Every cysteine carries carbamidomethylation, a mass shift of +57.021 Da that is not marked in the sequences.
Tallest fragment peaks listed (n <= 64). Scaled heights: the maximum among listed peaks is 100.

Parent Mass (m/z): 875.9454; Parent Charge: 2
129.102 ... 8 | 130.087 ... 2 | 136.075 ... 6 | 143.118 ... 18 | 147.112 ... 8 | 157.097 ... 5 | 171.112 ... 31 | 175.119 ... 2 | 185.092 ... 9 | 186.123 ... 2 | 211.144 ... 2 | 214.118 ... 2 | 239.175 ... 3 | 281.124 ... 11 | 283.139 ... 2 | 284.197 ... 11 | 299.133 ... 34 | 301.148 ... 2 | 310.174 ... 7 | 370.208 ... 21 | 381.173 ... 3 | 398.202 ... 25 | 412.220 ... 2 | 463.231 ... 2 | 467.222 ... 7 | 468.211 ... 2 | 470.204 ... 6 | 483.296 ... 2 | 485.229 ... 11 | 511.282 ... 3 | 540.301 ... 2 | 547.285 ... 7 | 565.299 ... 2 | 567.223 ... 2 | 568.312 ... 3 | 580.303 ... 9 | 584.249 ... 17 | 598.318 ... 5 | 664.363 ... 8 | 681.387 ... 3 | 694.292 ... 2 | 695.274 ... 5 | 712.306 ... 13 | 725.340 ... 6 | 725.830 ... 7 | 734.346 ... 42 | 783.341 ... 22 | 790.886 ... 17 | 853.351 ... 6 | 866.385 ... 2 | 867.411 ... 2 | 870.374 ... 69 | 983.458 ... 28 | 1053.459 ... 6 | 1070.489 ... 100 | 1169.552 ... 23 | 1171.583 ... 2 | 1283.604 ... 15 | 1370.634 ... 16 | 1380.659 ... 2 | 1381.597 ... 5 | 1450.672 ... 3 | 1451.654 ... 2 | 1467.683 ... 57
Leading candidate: GILPSNVSISAQNCYK (prob. 99%)
Modifications: only the fixed ones | Elemental formula: C75H123N21O25S | Calculated monoisotopic mass: 1749.8720 Da | Precursor mass error: +2.4 ppm | Backbone bonds with an ion: 14 of 15 | Taxon: Nasonia vitripennis | Precursor neutral mass: 1749.876 Da
Fragment matches:
129.102,y1-H2O
130.087,y1-NH3
136.075,imm(Y)
143.118,a2
147.112,y1
157.097,int(PS-CO)
171.112,b2
185.092,int(PS)
186.123,int(NV-CO)
211.144,int(LP)
214.118,int(NV)
281.124,int(PSN-H2O)
283.139,int(SNV-H2O)
284.197,b3
299.133,int(PSN)
301.148,int(SNV)
310.174,y2
398.202,int(PSNV)
412.220,int(LPSN)
470.204,y3
565.299,b6-NH3
567.223,y4-NH3
584.249,y4
598.318,int(PSNVSI)
664.363,b7-NH3
681.387,b7
695.274,y5-NH3
712.306,y5
725.340,y13-H2O++
725.830,y13-NH3++
734.346,y13++
783.341,y6
790.886,y14++
853.351,y7-NH3
870.374,y7
983.458,y8
1053.459,y9-NH3
1070.489,y9
1169.552,y10
1283.604,y11
1370.634,y12
1467.683,y13

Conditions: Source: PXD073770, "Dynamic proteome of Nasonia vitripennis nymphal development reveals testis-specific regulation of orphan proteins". The sample comes from Nasonia vitripennis. Enzyme: trypsin. Note that the instrument was Q Exactive HF.